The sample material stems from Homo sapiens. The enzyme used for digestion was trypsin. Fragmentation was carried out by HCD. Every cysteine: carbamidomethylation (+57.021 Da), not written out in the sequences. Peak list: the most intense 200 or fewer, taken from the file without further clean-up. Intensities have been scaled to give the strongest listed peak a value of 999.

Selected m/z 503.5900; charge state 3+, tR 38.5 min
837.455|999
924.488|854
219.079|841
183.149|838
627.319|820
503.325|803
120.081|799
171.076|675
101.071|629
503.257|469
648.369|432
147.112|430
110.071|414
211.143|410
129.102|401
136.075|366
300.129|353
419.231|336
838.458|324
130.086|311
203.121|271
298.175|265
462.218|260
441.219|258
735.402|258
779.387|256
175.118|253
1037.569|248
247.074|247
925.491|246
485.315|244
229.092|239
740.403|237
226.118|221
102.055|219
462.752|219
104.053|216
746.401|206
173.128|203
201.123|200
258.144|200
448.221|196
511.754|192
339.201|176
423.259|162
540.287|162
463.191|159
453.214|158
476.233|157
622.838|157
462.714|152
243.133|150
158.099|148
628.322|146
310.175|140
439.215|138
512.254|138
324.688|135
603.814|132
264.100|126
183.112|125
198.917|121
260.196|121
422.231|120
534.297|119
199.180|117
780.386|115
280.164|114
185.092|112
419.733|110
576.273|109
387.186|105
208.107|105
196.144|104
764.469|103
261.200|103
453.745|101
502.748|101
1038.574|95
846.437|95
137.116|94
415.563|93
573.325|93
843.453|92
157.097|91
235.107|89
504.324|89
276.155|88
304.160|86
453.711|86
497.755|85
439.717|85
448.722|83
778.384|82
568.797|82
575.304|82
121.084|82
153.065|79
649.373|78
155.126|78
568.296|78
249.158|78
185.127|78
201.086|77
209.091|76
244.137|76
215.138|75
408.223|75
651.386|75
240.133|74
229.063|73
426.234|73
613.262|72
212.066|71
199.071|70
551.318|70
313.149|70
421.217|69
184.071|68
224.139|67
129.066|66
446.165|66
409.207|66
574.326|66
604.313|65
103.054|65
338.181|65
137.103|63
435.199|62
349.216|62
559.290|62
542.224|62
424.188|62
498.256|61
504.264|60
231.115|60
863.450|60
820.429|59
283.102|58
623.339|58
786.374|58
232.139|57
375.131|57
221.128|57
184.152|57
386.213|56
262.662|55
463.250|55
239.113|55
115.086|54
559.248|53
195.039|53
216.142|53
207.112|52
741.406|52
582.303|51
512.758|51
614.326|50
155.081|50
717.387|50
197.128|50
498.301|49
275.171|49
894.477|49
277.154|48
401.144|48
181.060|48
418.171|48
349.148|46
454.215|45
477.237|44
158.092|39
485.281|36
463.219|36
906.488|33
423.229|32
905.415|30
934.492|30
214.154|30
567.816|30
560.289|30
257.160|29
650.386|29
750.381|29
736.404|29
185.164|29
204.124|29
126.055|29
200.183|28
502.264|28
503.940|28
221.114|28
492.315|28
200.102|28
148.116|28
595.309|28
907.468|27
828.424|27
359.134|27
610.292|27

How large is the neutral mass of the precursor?
M = (m/z − 1.00728) × 3 = 1507.748 Da.

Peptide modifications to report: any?
No, none to report.

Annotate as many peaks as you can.
- Q immonium, 101.071
- E immonium, 102.055
- M immonium, 104.053
- H immonium, 110.071
- y1-NH3, 158.092
- y1, 175.118
- a2, 219.079
- y3++, 221.114
- b2-H2O, 229.063
- b2, 247.074
- int. PLS-H2O, 280.164
- int. PLS, 298.175
- y2, 304.160
- int. QPL, 339.201
- b3, 375.131
- y7++, 419.231
- y7++ iso1, 419.733
- y3-NH3, 424.188
- int. QPLS, 426.234
- y3, 441.219
- y8-H2O++, 453.745
- y8++, 462.752
- y8++ iso1, 463.250
- y4, 540.287
- y10++, 567.816
- y5-NH3, 610.292
- y11-H2O++, 622.838
- y11-H2O++ iso1, 623.339
- y5, 627.319
- y5 iso1, 628.322
- y6, 740.403
- y6 iso1, 741.406
- y7-NH3, 820.429
- y7, 837.455
- y7 iso1, 838.458
- y8-NH3, 907.468
- y8, 924.488
- y8 iso1, 925.491
- y9, 1037.569
- y9 iso1, 1038.574

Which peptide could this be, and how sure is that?
* DMQPLSPISVHER	99%

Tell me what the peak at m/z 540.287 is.
The ion y4 gives the peak at m/z 540.287; it corresponds to the last 4 residues (VHER), charge 1+.

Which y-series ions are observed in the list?
y1, y2, y3, y4, y5, y6, y7, y8, y9 and y10.